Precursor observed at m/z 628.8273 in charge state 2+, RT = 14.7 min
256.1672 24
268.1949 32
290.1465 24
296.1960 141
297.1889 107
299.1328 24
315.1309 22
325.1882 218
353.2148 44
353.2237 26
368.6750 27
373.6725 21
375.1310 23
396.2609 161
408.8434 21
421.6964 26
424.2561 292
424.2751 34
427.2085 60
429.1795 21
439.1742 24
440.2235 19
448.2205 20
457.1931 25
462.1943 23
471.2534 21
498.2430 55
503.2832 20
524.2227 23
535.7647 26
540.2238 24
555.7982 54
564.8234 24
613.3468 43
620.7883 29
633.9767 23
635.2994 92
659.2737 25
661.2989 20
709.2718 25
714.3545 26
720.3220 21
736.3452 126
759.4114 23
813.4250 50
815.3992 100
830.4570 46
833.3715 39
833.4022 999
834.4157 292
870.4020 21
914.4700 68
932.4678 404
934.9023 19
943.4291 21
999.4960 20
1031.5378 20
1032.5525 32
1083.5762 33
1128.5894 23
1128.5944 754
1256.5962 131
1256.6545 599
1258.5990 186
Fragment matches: 290.1465 (y2+) | 427.2085 (y3+) | 498.2430 (y4+) | 635.2994 (y5+) | 736.3452 (y6+) | 368.6750 (y6++) | 833.4022 (y7+) | 932.4678 (y8+) | 1031.5378 (y9+) | 1128.5894 (y10+) | 325.1882 (b4+) | 424.2561 (b5+) | 759.4114 (b8+) | 830.4570 (b9+) | 815.3992 (y7-H2O+) | 914.4700 (y8-H2O+) | 555.7982 (y10-H2O++) | 396.2609 (a5+) | 1256.6545 (prec+) | 296.1960 (int. PVV)
Interpretation: GAPVVPTHAHDR
Certainty: 99%
PTMs: none
Chemical formula: C54H85N19O16
Precursor error: -1.7 ppm
Matched intensity: 59%
Bonds covered: 9 of 11
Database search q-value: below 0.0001
Source protein: ATP-grasp domain protein (CCNA_03848, A0A0H3CDC5)
Observed mass: 1255.640 Da
Residues the ladder does not order: G1-A2, D11-R12

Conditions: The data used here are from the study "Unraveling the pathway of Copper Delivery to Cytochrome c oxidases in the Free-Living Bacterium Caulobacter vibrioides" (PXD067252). The sample material stems from Caulobacter vibrioides NA1000. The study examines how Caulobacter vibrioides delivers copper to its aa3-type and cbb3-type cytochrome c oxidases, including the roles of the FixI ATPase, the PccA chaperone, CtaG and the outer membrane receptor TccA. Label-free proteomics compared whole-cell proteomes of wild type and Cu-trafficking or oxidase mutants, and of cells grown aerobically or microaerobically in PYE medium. Washed cell pellets lysed by pressure disruption with 0.01% SDS; FASP with DTT/iodoacetamide and overnight trypsin digestion; nanoElute C18 25 cm nano-LC coupled to timsTOF Pro, DDA-PASEF, Mascot search. Recorded for this sample: strain: NA1000; material: whole cells. Protein digestion was performed with trypsin. Instrument for these spectra: timsTOF Pro.